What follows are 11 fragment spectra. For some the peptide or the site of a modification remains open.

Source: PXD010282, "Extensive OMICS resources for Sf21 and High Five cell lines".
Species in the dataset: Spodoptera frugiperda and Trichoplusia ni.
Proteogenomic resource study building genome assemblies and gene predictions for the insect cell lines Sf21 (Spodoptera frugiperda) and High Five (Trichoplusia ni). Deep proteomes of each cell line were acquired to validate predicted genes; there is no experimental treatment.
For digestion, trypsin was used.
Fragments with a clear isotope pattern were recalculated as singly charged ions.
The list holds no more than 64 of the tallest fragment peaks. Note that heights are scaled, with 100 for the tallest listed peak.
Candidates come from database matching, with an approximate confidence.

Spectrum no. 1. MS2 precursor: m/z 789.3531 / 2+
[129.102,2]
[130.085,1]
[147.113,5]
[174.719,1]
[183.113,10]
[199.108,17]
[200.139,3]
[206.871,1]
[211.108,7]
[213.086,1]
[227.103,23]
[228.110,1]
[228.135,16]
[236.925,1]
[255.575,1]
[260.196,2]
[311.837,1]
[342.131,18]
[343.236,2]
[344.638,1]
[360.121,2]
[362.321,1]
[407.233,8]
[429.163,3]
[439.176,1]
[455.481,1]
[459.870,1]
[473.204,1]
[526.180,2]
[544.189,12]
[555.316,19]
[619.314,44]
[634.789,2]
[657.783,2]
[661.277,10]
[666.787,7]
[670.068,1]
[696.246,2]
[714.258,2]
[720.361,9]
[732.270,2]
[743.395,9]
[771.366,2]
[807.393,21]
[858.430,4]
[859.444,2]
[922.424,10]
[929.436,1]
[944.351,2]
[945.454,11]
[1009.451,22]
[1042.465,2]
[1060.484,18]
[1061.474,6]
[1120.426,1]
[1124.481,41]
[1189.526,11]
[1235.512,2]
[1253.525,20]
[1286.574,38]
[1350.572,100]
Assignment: INPEDSDSTPDM[Oxidation]LK
Certainty: very strong
Other contenders: none in contention
Observed mass: 1576.692 Da
Peaks accounted for: y1-H2O at 129.10, y1-NH3 at 130.09, y1 at 147.11, internal TP at 199.11, a2 at 200.14, b2-NH3 at 211.11, internal PD at 213.09, internal PE at 227.10, b2 at 228.14, y2 at 260.20, internal PED at 342.13, y3-CH4SO at 343.24, internal PDM[Oxidation] at 360.12, y3 at 407.23, internal PEDS at 429.16, internal PDM[Oxidation]L at 473.20, internal PEDSD at 544.19, y5-CH4SO at 555.32, y5 at 619.31, y12-H2O++ at 666.79, y6 at 720.36, y7-CH4SO at 743.40, y7 at 807.39, y8 at 922.42, y9-CH4SO at 945.45, y9 at 1009.45, y10-CH4SO at 1060.48, y10 at 1124.48, y11-CH4SO at 1189.53, y11-H2O at 1235.51, y11 at 1253.53, y12-CH4SO at 1286.57, y12 at 1350.57

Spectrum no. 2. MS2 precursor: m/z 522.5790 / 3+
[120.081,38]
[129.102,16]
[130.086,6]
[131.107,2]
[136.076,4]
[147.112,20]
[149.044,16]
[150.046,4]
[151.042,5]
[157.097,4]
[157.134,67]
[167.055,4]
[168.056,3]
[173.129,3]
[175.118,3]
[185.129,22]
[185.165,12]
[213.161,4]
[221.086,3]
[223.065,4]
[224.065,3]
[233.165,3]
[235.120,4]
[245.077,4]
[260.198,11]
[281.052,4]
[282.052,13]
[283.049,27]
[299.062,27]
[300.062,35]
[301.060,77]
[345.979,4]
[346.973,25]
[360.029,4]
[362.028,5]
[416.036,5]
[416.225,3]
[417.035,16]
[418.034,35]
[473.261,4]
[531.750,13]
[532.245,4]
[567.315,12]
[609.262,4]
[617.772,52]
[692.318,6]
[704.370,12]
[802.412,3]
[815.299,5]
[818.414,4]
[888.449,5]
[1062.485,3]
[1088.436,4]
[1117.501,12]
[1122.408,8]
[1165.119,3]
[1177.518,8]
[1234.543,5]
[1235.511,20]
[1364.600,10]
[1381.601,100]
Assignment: ALFGDDENHSGYLK
Certainty: very strong
Other contenders: none in contention
Observed mass: 1564.715 Da
Peaks accounted for: immonium F at 120.08, y1-H2O at 129.10, y1-NH3 at 130.09, immonium Y at 136.08, y1 at 147.11, a2 at 157.13, b2 at 185.13, internal DE at 245.08, y2 at 260.20, y9++ at 531.75, y5 at 567.32, y11-NH3++ at 609.26, y11++ at 617.77, y6 at 704.37, y7 at 818.41, y9 at 1062.49, y10 at 1177.52, y11 at 1234.54, y12-NH3 at 1364.60, y12 at 1381.60

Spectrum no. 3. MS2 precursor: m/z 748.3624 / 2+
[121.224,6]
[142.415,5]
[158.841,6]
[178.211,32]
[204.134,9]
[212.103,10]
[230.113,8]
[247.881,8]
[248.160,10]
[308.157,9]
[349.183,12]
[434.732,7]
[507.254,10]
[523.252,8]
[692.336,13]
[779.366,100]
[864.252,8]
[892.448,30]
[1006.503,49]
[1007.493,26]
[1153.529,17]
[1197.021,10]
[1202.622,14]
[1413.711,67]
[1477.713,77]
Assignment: QTLM[Oxidation]NLSNASASSR
Certainty: very strong
Other contenders: none in contention
Observed mass: 1494.710 Da
Peaks accounted for: b2-H2O at 212.10, b2 at 230.11, y3 at 349.18, y5 at 507.25, y7 at 692.34, y8 at 779.37, y9 at 892.45, y10 at 1006.50, y11 at 1153.53, y12-CH4SO at 1202.62

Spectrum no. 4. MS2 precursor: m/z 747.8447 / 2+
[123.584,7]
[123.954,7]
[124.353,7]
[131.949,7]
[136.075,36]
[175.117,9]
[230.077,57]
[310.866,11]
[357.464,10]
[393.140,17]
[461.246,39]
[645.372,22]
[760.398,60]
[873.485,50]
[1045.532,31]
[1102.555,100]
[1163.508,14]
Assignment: DNYGGDIDAIANTR
Certainty: very strong
Other contenders: none in contention
Observed mass: 1493.675 Da
Peaks accounted for: immonium Y at 136.08, y1 at 175.12, b2 at 230.08, b3 at 393.14, y4 at 461.25, y6 at 645.37, y7 at 760.40, y8 at 873.49, y10 at 1045.53, y11 at 1102.56

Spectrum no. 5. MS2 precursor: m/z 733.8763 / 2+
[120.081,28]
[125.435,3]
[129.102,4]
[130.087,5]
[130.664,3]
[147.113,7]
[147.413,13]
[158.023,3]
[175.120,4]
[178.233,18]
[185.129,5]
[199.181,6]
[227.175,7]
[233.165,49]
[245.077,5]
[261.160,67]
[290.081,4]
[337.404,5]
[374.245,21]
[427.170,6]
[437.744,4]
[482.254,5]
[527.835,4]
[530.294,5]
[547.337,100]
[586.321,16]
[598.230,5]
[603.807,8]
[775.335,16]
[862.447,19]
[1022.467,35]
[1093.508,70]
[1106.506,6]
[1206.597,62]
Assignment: FLLAC[Carbamidomethyl]EADPFRK
Certainty: very strong
Other contenders: none in contention
Observed mass: 1465.738 Da
Peaks accounted for: immonium F at 120.08, y1-H2O at 129.10, y1-NH3 at 130.09, y1 at 147.11, internal LA at 185.13, internal LL-CO at 199.18, internal LL at 227.18, a2 at 233.17, b2 at 261.16, internal C[Carbamidomethyl]E at 290.08, b3 at 374.25, y4 at 547.34, y10++ at 603.81, y7 at 862.45, y8 at 1022.47, y9 at 1093.51, y10 at 1206.60

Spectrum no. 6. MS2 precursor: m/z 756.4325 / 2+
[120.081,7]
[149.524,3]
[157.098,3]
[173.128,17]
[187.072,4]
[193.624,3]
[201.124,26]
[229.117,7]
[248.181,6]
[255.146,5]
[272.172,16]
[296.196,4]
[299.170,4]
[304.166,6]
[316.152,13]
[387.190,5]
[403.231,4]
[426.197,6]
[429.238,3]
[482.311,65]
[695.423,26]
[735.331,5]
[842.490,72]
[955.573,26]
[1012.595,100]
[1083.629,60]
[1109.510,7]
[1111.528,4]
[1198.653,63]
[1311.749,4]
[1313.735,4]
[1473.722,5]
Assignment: LSLDAGLFNVPLPR
Certainty: very strong
Other contenders: none in contention
Observed mass: 1510.850 Da
Peaks accounted for: immonium F at 120.08, a2 at 173.13, internal DA at 187.07, b2 at 201.12, internal LD at 229.12, y2-NH3 at 255.15, y2 at 272.17, b3-H2O at 296.20, internal SLD at 316.15, internal SLDA at 387.19, b4 at 429.24, y4 at 482.31, y6 at 695.42, y7 at 842.49, y8 at 955.57, y9 at 1012.60, y10 at 1083.63, y11 at 1198.65, y12 at 1311.75

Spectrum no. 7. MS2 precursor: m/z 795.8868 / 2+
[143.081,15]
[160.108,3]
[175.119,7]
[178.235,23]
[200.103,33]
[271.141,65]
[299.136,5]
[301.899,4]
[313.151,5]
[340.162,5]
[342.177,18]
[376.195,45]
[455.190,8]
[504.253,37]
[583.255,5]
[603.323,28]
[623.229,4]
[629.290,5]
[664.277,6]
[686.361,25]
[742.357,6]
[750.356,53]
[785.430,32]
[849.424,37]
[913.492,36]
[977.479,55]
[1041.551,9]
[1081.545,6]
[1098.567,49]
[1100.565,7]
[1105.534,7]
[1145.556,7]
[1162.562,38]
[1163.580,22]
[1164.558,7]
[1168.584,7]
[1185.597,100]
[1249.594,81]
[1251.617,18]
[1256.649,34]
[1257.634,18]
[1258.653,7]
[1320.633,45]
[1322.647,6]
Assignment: AAQASGQQVM[Oxidation]VQSNR
Certainty: very strong
Other contenders: none in contention
Observed mass: 1589.759 Da
Peaks accounted for: b2 at 143.08, y1 at 175.12, internal AQ at 200.10, b3 at 271.14, b4 at 342.18, y3 at 376.20, y4 at 504.25, y5 at 603.32, y6-CH4SO at 686.36, y6 at 750.36, y7-CH4SO at 785.43, y7 at 849.42, y8 at 977.48, y9-CH4SO at 1041.55, y10-CH4SO at 1098.57, y9 at 1105.53, y10 at 1162.56, y11-CH4SO at 1185.60, y11 at 1249.59, y12 at 1320.63

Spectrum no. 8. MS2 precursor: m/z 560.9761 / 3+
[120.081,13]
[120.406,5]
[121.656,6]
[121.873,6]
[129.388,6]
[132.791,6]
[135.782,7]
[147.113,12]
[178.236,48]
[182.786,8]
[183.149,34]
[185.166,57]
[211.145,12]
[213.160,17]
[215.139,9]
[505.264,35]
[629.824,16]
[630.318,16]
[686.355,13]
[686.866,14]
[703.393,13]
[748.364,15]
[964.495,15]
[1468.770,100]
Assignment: VLPLLM[Oxidation]LHGWPSSSK
Certainty: strong
Other contenders: none in contention
Observed mass: 1679.906 Da
Peaks accounted for: y1 at 147.11, internal LP-CO at 183.15, a2 at 185.17, internal LP at 211.15, b2 at 213.16, y5 at 505.26, y11++ at 629.82, y12++ at 686.36, y7 at 748.36, y13 at 1468.77

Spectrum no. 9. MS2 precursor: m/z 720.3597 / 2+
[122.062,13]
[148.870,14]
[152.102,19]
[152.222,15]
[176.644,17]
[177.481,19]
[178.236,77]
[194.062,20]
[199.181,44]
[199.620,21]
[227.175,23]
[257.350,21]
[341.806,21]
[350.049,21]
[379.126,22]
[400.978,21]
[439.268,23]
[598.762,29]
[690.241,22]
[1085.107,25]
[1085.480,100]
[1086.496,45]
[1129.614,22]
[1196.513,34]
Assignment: ILQSNEDIENHK
Certainty: weak
Other contenders: none in contention
Observed mass: 1438.705 Da
Peaks accounted for: a2 at 199.18, b2 at 227.18, y10-NH3++ at 598.76, y9 at 1085.48, y10-NH3 at 1196.51

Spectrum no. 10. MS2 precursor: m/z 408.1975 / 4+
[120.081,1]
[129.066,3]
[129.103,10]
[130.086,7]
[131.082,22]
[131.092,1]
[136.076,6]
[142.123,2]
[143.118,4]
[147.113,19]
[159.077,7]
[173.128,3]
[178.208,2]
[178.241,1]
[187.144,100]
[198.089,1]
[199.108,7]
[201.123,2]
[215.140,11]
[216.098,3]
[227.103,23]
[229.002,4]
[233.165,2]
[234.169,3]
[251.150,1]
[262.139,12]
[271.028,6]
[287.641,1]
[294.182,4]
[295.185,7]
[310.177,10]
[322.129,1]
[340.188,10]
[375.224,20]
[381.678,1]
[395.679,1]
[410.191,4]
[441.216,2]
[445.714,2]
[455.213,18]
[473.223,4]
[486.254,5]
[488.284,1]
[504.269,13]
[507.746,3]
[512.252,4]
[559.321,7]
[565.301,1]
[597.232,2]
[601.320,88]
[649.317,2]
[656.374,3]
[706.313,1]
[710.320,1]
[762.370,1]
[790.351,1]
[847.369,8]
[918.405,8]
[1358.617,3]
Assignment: ISAGASEHDLHAMYK
Certainty: strong
Other contenders: none in contention
Observed mass: 1628.761 Da
Peaks accounted for: y1-H2O at 129.10, y1-NH3 at 130.09, immonium Y at 136.08, y1 at 147.11, a2 at 173.13, b2 at 201.12, y2 at 310.18, y3 at 441.22, y8++ at 507.75, y4 at 512.25, y5 at 649.32, y12 at 1358.62

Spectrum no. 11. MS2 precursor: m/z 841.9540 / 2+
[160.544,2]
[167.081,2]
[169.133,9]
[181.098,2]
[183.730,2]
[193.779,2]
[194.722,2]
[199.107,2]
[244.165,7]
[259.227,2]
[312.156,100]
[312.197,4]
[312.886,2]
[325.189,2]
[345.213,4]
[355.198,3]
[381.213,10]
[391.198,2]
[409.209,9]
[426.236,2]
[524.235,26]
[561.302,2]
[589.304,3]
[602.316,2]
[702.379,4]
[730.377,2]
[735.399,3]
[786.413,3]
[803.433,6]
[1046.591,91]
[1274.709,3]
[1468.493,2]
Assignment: [Gln->pyro-Glu]-QTPVDIPTLNYITPK
Certainty: strong
Other contenders: none in contention
Observed mass: 1681.893 Da
Peaks accounted for: internal TP-H2O at 181.10, internal TP at 199.11, y2 at 244.17, internal PVD at 312.16, y3 at 345.21, a4 at 381.21, b4-H2O at 391.20, b4 at 409.21, internal PTLN at 426.24, b5 at 524.24, internal PTLNYI at 702.38, y6 at 735.40, y9 at 1046.59, y11 at 1274.71